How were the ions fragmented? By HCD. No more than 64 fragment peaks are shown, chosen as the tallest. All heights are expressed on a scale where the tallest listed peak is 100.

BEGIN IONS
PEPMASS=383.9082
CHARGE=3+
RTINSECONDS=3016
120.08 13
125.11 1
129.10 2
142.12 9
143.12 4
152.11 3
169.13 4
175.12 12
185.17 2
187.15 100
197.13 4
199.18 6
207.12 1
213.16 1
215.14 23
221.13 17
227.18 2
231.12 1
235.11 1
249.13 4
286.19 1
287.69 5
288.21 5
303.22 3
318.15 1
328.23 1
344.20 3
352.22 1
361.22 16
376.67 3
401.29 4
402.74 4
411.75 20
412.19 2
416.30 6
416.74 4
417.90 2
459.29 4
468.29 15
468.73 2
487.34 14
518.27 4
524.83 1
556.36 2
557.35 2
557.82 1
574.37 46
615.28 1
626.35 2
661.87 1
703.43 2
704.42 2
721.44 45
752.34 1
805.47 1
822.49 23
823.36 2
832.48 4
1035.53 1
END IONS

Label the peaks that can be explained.
120.08  imm. F
175.12  y1
187.15  a2
197.13  b2-18
199.18  int LL-28
207.12  int FS-28
215.14  b2
221.13  int TF-28
227.18  int LL
231.12  int TF-18
235.11  int FS
249.13  int TF
286.19  y2-17
287.69  y5^2
303.22  y2
328.23  b3
352.22  y6-18^2
361.22  y6^2
402.74  y7-18^2
411.75  y7^2
416.30  y3
459.29  y8-18^2
468.29  y8^2
487.34  y4
524.83  y9^2
556.36  y5-18
557.35  y5-17
574.37  y5
703.43  y6-18
704.42  y6-17
721.44  y6
805.47  y7-17
822.49  y7

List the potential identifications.
TLLTFSALKR [0.99]

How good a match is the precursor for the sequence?
The error is +9.6 ppm relative to the theoretical m/z of 383.9045.

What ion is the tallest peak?
You are looking at a2 at m/z 187.15, which corresponds to the first 2 residues (TL), charge 1+, minus CO.

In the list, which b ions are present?
b2 and b3.